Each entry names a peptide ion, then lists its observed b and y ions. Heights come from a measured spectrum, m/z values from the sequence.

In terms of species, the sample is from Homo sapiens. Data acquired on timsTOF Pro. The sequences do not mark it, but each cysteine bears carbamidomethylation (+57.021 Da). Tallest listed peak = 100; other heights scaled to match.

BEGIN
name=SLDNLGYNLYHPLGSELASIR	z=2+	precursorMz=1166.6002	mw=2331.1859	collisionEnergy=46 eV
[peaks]
[375.235]=77 y3
[877.405]=100 b8
[990.489]=22 b9
[1042.589]=71 y10
[1179.648]=27 y11
[1290.611]=42 b11
END

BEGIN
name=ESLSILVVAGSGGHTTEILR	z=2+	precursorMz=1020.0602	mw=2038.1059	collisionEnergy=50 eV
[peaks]
[288.203]=84 y2
[401.287]=39 y3
[417.198]=91 b4
[530.282]=64 b5
[631.377]=47 y5
[643.366]=43 b6
[732.425]=100 y6
[742.435]=54 b7
[841.503]=38 b8
[869.484]=92 y7
[912.540]=38 b9
[983.527]=36 y9
[1070.559]=89 y10
[1127.580]=38 y11
[1198.617]=67 y12
[1297.686]=30 y13
[1396.754]=18 y14
END

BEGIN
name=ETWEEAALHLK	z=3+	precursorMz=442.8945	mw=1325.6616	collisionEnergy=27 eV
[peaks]
[199.132]=100 y3++
[260.197]=89 y2
[326.711]=79 y6++
[397.256]=31 y3
[417.177]=62 b3
[510.340]=57 y4
[581.377]=40 y5
[652.414]=86 y6
[781.457]=38 y7
[910.499]=50 y8
END

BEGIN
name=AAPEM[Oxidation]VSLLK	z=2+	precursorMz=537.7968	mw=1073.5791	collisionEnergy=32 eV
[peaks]
[373.281]=73 y3
[460.313]=100 y4
[516.212]=99 b5
[615.281]=94 b6
[702.313]=82 b7
[815.397]=67 b8
[928.481]=53 b9
END

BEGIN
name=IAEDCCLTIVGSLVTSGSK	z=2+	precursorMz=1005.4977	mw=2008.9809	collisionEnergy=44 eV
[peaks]
[378.198]=98 y4
[429.198]=52 b4
[479.246]=81 y5
[578.314]=35 y6
[691.398]=43 y7
[778.430]=40 y8
[835.452]=90 y9
[862.343]=46 b7
[934.520]=100 y10
[963.391]=34 b8
[1047.604]=5 y11
[1148.652]=32 y12
[1175.543]=42 b10
[1696.824]=17 y16
END

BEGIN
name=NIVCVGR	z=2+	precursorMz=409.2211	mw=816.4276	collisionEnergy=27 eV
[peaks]
[228.134]=37 b2
[331.209]=26 y3
[491.239]=34 y4
[590.308]=100 y5
[703.392]=25 y6
END

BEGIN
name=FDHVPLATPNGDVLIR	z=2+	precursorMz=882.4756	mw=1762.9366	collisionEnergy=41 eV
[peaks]
[400.162]=100 b3
[499.230]=61 b4
[780.404]=61 b7
[1055.584]=20 y10
[1265.721]=53 y12
END

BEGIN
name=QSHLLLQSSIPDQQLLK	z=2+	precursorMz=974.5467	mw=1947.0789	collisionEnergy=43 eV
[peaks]
[353.157]=73 b3
[373.281]=100 y3
[466.241]=81 b4
[579.325]=100 b5
[629.398]=89 y5
[692.409]=77 b6
[820.468]=67 b7
[841.478]=52 y7
[907.500]=68 b8
[954.562]=51 y8
[994.532]=53 b9
[1041.594]=30 y9
[1107.616]=61 b10
[1128.626]=52 y10
[1256.684]=50 y11
[1319.695]=49 b12
[1369.769]=44 y12
[1482.853]=43 y13
END

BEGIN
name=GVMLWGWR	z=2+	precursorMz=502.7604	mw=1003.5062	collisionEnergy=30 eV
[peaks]
[288.138]=6 b3
[361.198]=4 y2
[401.222]=3 b4
[418.220]=35 y3
[587.301]=2 b5
[604.299]=100 y4
[644.323]=1 b6
[717.383]=59 y5
[830.402]=6 b7
[848.424]=82 y6
END

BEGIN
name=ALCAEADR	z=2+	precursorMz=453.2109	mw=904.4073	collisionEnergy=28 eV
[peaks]
[345.159]=7 b3
[361.183]=13 y3
[490.226]=38 y4
[561.263]=68 y5
[616.276]=11 b6
[721.293]=100 y6
[731.303]=9 b7
[834.377]=12 y7
END

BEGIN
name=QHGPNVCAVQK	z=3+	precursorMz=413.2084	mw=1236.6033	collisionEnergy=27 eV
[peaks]
[266.125]=100 b2
[275.171]=96 y2
[323.146]=66 b3
[374.240]=96 y3
[445.277]=41 y4
[534.242]=61 b5
[605.308]=96 y5
[633.310]=59 b6
END